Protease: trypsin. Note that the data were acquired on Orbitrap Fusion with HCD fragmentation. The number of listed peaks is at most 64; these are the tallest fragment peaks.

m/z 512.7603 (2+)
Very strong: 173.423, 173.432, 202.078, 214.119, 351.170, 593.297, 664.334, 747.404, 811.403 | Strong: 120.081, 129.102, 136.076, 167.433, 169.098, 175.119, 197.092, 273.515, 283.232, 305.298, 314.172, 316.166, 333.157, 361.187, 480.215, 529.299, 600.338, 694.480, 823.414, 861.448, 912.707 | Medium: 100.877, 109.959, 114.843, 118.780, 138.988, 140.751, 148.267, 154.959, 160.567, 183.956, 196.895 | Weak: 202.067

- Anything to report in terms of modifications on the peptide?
  Yes. Reportable: oxidation on M7.

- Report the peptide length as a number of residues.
  The peptide is 9 residues long.

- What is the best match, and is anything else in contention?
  {"VNFALEM[Oxidation]GK": "99%"}

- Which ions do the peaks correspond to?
  y3 +M[Oxidation]GK 351.170
y4 +E 480.215
y5 +L 593.297
y6 +A 664.334
y7 +F 811.403
b2 +VN 214.119
b3 +F 361.187
y1-H2O 129.102
y3-H2O 333.157
y5-CH4SO 529.299
y6-CH4SO 600.338
y7-CH4SO 747.404
y8-CH4SO 861.448
b2-NH3 197.092
int(ALE) 314.172
imm F 120.081

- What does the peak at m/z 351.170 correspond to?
  m/z 351.170 is identified as y3, representing the last 3 residues (MGK), charge 1+.